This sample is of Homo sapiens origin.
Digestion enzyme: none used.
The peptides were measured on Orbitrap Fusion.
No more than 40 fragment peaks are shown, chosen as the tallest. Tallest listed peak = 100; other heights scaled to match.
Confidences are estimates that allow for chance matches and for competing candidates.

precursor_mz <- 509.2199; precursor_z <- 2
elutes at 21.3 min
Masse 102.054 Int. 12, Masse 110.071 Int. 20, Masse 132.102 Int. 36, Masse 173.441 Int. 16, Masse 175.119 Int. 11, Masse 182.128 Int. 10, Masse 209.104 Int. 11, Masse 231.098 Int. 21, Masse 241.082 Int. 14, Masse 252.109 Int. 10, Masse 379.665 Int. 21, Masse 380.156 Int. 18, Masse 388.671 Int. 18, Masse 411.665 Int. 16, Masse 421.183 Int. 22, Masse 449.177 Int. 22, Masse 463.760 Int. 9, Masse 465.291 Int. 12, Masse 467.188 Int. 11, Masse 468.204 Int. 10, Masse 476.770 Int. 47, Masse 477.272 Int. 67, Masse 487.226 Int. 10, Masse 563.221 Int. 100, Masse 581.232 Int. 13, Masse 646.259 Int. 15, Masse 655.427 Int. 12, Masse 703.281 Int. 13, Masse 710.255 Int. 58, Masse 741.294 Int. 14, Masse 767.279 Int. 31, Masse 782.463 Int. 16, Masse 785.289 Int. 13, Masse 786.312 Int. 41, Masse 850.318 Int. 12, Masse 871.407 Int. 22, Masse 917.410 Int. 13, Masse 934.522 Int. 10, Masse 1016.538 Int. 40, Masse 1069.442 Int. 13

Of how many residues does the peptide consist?
9 residues long.

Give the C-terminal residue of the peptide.
L/I (leucine or isoleucine).

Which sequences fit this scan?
{"EEAHNM(ox)GTI": "confident"}

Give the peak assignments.
y(1) (132.102) | b(4) (467.188) | b(5) (581.232) | b(7) (785.289) | b(2)-H2O (241.082) | b(4)-H2O (449.177) | b(5)-H2O (563.221) | b(6)-H2O (710.255) | b(7)-H2O (767.279) | a(1) (102.054) | a(2) (231.098) | Imm-H (110.071)